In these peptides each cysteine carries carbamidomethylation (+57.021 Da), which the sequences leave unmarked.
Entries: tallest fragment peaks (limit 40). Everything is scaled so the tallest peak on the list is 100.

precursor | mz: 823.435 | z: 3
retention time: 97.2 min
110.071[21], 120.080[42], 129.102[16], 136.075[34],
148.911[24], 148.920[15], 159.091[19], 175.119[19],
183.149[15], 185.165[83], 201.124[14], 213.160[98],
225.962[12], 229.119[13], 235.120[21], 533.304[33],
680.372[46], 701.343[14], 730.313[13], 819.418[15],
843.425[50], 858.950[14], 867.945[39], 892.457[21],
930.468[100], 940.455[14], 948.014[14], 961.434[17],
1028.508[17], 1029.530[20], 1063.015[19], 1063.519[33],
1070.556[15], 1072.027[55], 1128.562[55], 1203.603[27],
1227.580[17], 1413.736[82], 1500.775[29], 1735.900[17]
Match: VLLSSFSPHSPLSSVSYFSLASR
Est. probability: 0.99
Other candidates: n/a
Modifications: none
Formula: C113H174N28O34
Intensity explained: 74%
Bond coverage: 13 of 22
Source protein: Ulp1 protease family, C-terminal catalytic domain-containing protein (TGME49_214470, S8G4G1)
Species: Toxoplasma gondii
Measured neutral mass: 2467.283 Da
Order not shown by the fragments: V1-L2, S5-S7, P11-L12, S16-Y17, S19-S22
Matched peaks: 930.47 is y8; 213.16 is b2; 185.17 is a2; 1413.74 is y13; 1128.56 is y21^2; 1072.03 is y20^2; 680.37 is y6; 120.08 is Imm-F; 867.95 is y16^2; 136.08 is Imm-Y; 1063.52 is y20-NH3^2; 533.30 is y5; 1500.78 is y14; 1203.60 is y11; 110.07 is Imm-H; 235.12 is int(PH); 1029.53 is y9; 175.12 is y1; 1063.02 is y20-H2O^2; 1028.51 is y19^2; 819.42 is y15^2; 201.12 is int(LS)

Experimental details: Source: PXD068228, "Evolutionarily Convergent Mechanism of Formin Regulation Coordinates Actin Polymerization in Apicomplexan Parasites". The origin of the sample is Toxoplasma gondii ME49. The sample: strain: ME49; extract: in-gel tryptic digest. The proteins had been digested by trypsin. Acquired on Orbitrap Eclipse.